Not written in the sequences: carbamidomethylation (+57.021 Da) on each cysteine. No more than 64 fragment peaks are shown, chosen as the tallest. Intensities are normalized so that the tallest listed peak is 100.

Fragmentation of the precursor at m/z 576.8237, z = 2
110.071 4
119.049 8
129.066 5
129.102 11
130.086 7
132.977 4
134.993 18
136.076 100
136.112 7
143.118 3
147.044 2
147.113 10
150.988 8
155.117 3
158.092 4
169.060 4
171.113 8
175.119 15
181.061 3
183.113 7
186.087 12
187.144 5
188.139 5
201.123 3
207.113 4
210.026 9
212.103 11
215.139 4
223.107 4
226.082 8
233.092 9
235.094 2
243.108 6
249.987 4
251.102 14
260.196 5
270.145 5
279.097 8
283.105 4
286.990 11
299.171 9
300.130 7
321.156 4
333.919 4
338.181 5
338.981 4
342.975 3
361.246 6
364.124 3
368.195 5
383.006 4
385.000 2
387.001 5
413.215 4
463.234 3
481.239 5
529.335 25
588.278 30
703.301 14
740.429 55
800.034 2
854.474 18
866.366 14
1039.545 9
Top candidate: IGQNPNPATIK
Confidence: secure
PTMs: none
Theoretical neutral mass: 1151.6299 Da
Error: +2.6 ppm
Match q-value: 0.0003
Observed mass: 1151.633 Da
Residues whose order the peaks leave open: P5-N6, P7-A8
Marked peaks: 740.429 y7, 529.335 y5, 854.474 y8, 129.102 y1-H2O, 147.113 y1, 1039.545 y10, 299.171 b3, 171.113 b2, 130.086 y1-NH3, 300.130 int. GQN, 361.246 y3, 481.239 int. PNPAT, 260.196 y2, 270.145 int. PAT, 413.215 b4, 143.118 a2

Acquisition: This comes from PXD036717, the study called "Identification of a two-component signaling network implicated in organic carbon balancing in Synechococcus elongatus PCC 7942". Origin (species): Synechococcus elongatus PCC 7942 = FACHB-805. The sample: strain: PCC 7942; material: cells; genotype: sucrose export strain (CscB-SPS); extract: streptavidin-enriched biotinylated proteins; comparison: RpaA-APEX2 bait versus parent strain without fusion. Proteins were digested with trypsin. Instrument used: Q Exactive. Where isotope peaks gave a fragment's charge, it was converted to its singly charged m/z.